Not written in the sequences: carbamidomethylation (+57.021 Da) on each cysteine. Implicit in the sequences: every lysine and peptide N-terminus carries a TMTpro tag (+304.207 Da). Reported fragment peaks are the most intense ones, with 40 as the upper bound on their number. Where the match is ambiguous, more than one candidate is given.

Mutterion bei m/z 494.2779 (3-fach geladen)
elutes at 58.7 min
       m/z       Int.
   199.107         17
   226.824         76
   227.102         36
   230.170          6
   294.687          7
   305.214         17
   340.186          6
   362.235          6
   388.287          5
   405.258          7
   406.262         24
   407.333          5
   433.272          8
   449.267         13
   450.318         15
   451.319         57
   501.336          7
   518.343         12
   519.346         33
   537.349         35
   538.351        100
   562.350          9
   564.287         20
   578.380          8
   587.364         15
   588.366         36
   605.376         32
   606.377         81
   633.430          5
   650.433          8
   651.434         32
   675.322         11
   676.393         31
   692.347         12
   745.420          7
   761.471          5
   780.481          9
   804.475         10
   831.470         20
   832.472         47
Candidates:
1. GSLNIQGFQGR (0.90)
Molecular formula: C58[13C]7H106N18[15N]2O19
Error: +0.0 ppm
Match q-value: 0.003
Protein match: DUF4097 domain-containing protein (Bd2093, Q6MLC0)
Protein positions: 231-241
Taxon: Bdellovibrio bacteriovorus
Observed mass: 1479.812 Da
Order not fixed by the main ion series: G7-R11
Annotation: {"b4": 676.393, "y5": 564.287, "tag ion": 305.214, "b2": 449.267, "y6": 692.347, "y6-NH3": 675.322, "b3": 562.350, "b1": 362.235}
Probably mixed in: TLSPELSK, charge 3, m/z 494.97; its peaks: y1 451.319, b2 519.346, y2 538.351, b3 606.377, y3 651.434, y4 780.481, b5 832.472

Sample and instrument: The sample derives from Bdellovibrio bacteriovorus HD100. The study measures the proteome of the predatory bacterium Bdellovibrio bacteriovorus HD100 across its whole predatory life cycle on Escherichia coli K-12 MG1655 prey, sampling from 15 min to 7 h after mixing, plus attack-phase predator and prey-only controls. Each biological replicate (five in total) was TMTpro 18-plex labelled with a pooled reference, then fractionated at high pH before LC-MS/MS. Conditions of this sample: strain: HD100 and K-12 MG1655; material: cell pellet; genotype: wild type; medium: Ca/HEPES buffer. The peptides come from proteins digested with trypsin. Source instrument: Orbitrap Fusion Lumos.